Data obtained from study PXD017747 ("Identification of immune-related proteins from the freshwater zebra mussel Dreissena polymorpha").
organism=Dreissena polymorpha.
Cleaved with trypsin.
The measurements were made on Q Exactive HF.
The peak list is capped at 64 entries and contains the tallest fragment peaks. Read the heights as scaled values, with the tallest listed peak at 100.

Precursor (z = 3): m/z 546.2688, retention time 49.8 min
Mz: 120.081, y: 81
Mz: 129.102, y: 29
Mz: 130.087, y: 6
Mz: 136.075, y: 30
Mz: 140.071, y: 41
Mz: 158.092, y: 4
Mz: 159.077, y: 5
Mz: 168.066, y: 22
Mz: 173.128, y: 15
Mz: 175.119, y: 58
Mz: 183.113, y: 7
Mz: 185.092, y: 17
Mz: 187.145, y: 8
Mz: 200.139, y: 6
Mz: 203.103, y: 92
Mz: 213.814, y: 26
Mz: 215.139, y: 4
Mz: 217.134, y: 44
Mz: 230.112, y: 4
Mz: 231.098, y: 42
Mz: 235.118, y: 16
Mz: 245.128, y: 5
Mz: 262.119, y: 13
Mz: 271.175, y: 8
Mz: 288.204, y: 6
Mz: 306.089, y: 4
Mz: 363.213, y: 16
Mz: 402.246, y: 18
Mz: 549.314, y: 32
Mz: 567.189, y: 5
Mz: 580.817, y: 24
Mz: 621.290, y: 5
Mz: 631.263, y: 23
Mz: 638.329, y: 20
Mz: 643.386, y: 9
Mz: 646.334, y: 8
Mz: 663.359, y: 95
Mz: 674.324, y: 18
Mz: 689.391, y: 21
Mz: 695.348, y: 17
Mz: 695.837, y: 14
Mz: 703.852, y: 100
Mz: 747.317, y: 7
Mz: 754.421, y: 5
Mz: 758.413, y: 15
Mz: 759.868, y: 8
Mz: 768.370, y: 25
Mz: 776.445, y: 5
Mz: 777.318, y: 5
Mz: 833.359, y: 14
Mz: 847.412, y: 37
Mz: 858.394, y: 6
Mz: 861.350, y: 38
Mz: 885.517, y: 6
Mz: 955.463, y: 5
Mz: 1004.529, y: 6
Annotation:
- 120.081: Imm-F
- 158.092: y1-17
- 175.119: y1
- 203.103: a2
- 231.098: b2
- 262.119: internal-NF
- 271.175: y2-17
- 288.204: y2
- 402.246: y3
- 549.314: y4
- 580.817: y9^2
- 638.329: y10^2
- 646.334: y5-17
- 663.359: y5
- 695.348: y11-17^2
- 703.852: y11^2
- 747.317: b6
- 759.868: y12-17^2
- 768.370: y12^2
- 776.445: y6
- 833.359: a7
- 861.350: b7
- 1004.529: y8
Top candidate: TEMDRNNINFNIR [0.99]
Modified residues: none
Molecular formula: C67H109N23O23S
Monoisotopic mass: 1635.7787 Da
Precursor mass error: +3.6 ppm
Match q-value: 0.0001
Species: Dreissena polymorpha
Precursor neutral mass: 1635.785 Da
Order not fixed by the main ion series: none